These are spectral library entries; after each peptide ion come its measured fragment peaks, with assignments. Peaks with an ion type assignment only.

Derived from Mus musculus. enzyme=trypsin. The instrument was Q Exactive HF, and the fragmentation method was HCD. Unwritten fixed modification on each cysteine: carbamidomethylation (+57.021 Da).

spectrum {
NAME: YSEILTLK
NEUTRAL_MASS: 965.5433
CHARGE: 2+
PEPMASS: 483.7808
# Product m/z	Abund	Annotation
147.1131	30	y1
187.1444	7	internal LT-28
199.0715	11	internal SE-18
215.1391	11	internal LT
217.0823	18	internal SE
223.1080	75	a2
229.1550	47	y4-17^2
233.0924	18	b2-18
243.1337	6	internal EI
251.1028	18	b2
260.1973	27	y2
310.2128	11	internal ILT-18
328.2230	13	internal ILT
330.1660	14	internal SEI
361.2448	43	y3
362.1354	10	b3-18
443.2487	8	internal SEIL
457.2646	9	internal EILT
474.3292	34	y4
587.4130	33	y5
698.4450	13	y6-18
716.4565	60	y6
785.4783	9	y7-18
803.4873	100	y7
}
Match confidence: 99%